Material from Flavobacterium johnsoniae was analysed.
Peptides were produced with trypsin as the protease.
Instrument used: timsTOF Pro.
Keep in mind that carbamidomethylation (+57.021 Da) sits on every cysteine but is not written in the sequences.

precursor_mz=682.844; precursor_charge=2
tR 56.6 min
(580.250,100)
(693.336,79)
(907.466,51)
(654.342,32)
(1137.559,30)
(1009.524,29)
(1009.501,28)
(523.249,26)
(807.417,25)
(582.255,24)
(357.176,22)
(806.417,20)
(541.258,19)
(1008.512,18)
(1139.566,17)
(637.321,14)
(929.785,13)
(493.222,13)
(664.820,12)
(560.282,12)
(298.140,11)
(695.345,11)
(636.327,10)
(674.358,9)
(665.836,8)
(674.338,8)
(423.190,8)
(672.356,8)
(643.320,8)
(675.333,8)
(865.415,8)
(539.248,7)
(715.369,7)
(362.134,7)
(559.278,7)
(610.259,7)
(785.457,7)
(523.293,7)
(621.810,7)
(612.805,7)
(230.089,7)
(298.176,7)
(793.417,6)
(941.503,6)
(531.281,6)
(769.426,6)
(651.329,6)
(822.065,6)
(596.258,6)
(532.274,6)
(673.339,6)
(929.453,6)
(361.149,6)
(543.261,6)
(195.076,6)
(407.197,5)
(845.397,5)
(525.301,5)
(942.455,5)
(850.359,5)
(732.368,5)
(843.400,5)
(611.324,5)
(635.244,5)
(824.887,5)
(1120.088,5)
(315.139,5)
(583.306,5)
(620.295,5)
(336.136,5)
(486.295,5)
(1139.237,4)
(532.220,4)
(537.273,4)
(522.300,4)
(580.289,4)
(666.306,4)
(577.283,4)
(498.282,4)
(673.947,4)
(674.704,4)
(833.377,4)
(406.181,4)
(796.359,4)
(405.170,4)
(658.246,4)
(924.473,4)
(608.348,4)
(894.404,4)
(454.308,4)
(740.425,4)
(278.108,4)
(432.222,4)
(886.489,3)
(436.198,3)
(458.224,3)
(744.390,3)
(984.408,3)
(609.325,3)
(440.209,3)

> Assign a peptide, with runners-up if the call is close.
NLETTILSSCAR 99%

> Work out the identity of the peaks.
580.250 -> y5 | 693.336 -> y6 | 907.466 -> y8 | 654.342 -> b6-H2O | 1137.559 -> y10 | 357.176 -> b3 | 806.417 -> y7 | 541.258 -> b5-H2O | 1008.512 -> y9 | 493.222 -> y4 | 560.282 -> y10-H2O^2 | 674.338 -> prec-NH3^2 | 672.356 -> b6 | 675.333 -> y6-H2O | 559.278 -> b5 | 941.503 -> b9-H2O | 531.281 -> a5 | 406.181 -> y3 | 458.224 -> b4 | 440.209 -> b4-H2O

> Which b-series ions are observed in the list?
b3, b4, b5 and b6.